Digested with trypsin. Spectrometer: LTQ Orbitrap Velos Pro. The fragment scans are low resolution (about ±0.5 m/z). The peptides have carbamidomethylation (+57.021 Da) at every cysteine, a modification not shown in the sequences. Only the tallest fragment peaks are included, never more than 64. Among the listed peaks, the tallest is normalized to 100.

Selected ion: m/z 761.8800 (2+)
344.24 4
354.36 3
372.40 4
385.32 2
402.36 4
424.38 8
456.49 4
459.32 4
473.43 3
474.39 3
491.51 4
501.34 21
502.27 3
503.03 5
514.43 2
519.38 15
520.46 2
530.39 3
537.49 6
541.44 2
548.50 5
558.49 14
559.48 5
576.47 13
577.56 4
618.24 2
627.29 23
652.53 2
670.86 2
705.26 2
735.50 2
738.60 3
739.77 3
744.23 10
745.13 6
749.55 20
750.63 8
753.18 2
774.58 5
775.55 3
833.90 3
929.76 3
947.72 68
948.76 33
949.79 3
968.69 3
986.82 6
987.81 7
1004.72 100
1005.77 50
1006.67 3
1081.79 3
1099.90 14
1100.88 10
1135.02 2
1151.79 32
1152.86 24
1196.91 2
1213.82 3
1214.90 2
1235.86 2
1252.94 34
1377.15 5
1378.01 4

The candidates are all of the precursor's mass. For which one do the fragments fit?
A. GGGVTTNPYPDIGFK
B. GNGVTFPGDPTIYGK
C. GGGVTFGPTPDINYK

The answer is GGGVTFGPTPDINYK, option C.

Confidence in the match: 99%
Assigned peaks: 354.36 b5-H2O; 372.40 b5; 424.38 y3; 491.51 a6; 501.34 b6-H2O; 502.27 b6-H2O iso1; 503.03 y9²⁺; 519.38 b6; 537.49 y4; 548.50 a7; 558.49 b7-H2O; 559.48 b7-H2O iso1; 576.47 b7; 577.56 b7 iso1; 627.29 y11²⁺; 652.53 y5; 749.55 y6; 750.63 y6 iso1; 774.58 b9; 775.55 b9 iso1; 929.76 y8-H2O; 947.72 y8; 948.76 y8 iso1; 968.69 b11-H2O; 1004.72 y9; 1005.77 y9 iso1; 1081.79 b12-H2O; 1099.90 b12; 1100.88 b12 iso1; 1151.79 y10; 1152.86 y10 iso1; 1213.82 b13; 1214.90 b13 iso1; 1235.86 y11-NH3; 1252.94 y11